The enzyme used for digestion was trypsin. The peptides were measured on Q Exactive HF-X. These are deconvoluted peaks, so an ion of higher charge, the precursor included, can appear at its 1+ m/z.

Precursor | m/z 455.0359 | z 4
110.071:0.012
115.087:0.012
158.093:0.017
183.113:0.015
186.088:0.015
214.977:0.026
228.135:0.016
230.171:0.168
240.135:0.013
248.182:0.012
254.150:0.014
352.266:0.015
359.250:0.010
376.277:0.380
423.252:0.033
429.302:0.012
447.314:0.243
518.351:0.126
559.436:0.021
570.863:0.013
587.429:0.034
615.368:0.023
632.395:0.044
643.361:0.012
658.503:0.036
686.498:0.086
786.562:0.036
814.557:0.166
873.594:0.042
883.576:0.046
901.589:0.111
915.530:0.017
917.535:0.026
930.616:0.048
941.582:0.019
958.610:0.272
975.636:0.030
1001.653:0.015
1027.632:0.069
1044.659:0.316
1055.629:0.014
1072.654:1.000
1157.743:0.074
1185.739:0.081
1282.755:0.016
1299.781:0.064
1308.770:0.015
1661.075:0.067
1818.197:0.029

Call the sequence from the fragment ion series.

For precursor m/z 455.0359 and charge 4+: neutral mass 1816.114 Da.

y ions in order from the C-terminus, measured from water plus a proton (19.018):
y1 376.277: +357.259 = K(+229.16)
y2 447.314: +71.037 = A
y3 518.351: +71.037 = A
y4 632.395: +114.044 = N
Final y -> MH+: 1184.73 = a stretch of undetermined residues

Reading the b ions from the N-terminus, with a proton (1.007) as the start:
b1 587.429: +586.422 = K(+229.16) with the terminal +229.16
b2 686.498: +99.069 = V
b3 814.557: +128.059 = Q
b4 901.589: +87.032 = S
b5 958.610: +57.021 = G
b6 1072.654: +114.044 = N
b7 1185.739: +113.085 = L/I
b8 1299.781: +114.042 = N
Step from the final b ion to the whole peptide (MH+ - H2O): 499.33 = a stretch of undetermined residues

With a calculated mass of 1816.114 Da, [TMT6plex]-K[TMT6plex]VQSGNINAAK[TMT6plex] is the matched peptide. Caveat: nothing in these steps tells L from I.

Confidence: confident
Peak labels:
376.277: y1
447.314: y2
518.351: y3
632.395: y4
587.429: b1
686.498: b2
814.557: b3
901.589: b4
958.610: b5
1072.654: b6
1185.739: b7
1299.781: b8
359.250: y1-NH3
429.302: y2-H2O
615.368: y4-NH3
883.576: b4-H2O
941.582: b5-NH3
1055.629: b6-NH3
1282.755: b8-NH3
559.436: a1
658.503: a2
786.562: a3
873.594: a4
930.616: a5
1044.659: a6
1157.743: a7
158.093: internal NA-CO
186.088: internal NA
228.135: internal VQ
230.171: cleaved tag